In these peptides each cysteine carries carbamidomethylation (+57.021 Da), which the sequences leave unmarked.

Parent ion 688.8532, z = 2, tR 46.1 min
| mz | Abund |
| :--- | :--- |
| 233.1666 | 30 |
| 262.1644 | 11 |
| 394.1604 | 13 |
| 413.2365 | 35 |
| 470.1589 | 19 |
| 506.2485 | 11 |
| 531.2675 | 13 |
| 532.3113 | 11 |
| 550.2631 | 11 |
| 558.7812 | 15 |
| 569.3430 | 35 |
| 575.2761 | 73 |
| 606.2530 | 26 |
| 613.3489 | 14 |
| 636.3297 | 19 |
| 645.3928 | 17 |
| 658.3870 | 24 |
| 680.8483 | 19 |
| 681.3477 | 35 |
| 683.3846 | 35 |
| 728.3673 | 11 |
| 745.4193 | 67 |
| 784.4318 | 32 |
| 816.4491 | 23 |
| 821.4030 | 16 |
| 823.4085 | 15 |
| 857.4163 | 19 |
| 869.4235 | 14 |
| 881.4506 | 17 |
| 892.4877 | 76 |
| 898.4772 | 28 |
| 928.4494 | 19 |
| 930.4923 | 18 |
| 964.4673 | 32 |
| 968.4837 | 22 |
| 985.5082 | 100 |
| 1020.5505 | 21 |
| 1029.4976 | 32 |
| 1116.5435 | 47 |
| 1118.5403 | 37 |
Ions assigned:
y4 413.2365
y5 569.3430
y6 683.3846
y7 784.4318
y8 898.4772
y9 985.5082
y10 1116.5435
y10 2+ 558.7812
b8 964.4673
b9 2+ 531.2675
b11 2+ 636.3297
y8-NH3 881.4506
y9-NH3 968.4837
y10-NH3 2+ 550.2631
b5-H2O 575.2761
a2 233.1666
Candidate: LFMSNTNRPPLS (0.99)
PTMs: none | Theoretical neutral mass: 1375.6918 Da | Backbone bonds with an ion: 9 of 11 | Peptide ends: one end was not made by the enzyme | Residues the ladder does not order: L1-F2, P10-L11

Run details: Organism of origin: Adineta vaga. Sample conditions: material: whole animal soluble protein extract. Protein cleavage by trypsin. The instrument in this experiment was timsTOF Pro.